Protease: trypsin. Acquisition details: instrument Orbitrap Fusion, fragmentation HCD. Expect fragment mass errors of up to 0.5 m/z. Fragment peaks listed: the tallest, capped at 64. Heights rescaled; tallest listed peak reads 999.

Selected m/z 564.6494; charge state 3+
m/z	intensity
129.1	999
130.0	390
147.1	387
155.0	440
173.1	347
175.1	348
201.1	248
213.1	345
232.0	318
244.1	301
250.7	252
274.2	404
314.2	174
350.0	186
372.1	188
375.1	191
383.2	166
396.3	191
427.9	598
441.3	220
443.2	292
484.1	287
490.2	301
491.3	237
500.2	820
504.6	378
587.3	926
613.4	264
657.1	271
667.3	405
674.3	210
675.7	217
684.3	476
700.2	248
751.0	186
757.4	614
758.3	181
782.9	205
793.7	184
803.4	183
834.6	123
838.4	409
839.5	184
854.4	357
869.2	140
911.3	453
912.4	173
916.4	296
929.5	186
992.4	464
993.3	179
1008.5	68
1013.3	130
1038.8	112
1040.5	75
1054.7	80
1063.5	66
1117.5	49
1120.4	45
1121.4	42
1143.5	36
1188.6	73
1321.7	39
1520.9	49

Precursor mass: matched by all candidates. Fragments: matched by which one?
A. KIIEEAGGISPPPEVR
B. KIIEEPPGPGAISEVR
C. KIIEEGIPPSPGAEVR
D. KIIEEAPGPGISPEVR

D
Matched ions (b and y): 11 for A, 9 for B, 6 for C and 18 for D.

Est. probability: 99%
Ions assigned: 175.1 [y1], 250.7 [y4^2+], 274.2 [y2], 427.9 [y8^2+], 484.1 [b4], 500.2 [y4], 504.6 [y10^2+], 587.3 [y5], 613.4 [b5], 667.3 [b6-17], 684.3 [b6], 700.2 [y6], 757.4 [y7], 758.3 [y7 M+1], 782.9 [y15^2+], 838.4 [b8], 839.5 [b8 M+1], 854.4 [y8], 911.3 [y9], 912.4 [y9 M+1], 992.4 [b10], 993.3 [b10 M+1], 1008.5 [y10]